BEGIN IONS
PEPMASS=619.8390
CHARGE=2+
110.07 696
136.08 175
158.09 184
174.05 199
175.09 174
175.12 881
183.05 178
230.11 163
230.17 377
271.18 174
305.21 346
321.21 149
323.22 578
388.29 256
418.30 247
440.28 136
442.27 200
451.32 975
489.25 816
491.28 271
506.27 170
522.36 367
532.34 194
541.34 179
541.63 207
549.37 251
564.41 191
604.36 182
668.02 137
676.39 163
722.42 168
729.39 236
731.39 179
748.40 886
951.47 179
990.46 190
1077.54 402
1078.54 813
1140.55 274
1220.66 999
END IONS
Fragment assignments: 175.12 y1; 506.27 y3; 748.40 y5; 491.28 b2; 604.36 b3; 951.47 b5; 158.09 y1-NH3; 271.18 y2-NH3; 489.25 y3-NH3; 305.21 whole tag
Peptide candidates: {"[+304.2071]-ADLEW[+31.9898]LR": "90%"}
Modified residues: a TMTpro tag on the N-terminus and dioxidation on W5 | Formula: C49[13C]7H88N12[15N]2O17 | Error: +0.6 ppm | Share of listed intensity explained: 30% | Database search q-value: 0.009 | From protein: Nebulin (Neb, A0A571BF58) | Organism: Mus musculus | Precursor neutral mass: 1237.663 Da | Order not fixed by the main ion series: A1-D2

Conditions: The sample analysed here came from Mus musculus. Conditions of this sample: strain: C57BL/6J; genotype: wild type; mixed in run: ages 6, 15, 24 and 30 months. The proteins underwent trypsin digestion. MS used: Orbitrap Fusion Lumos.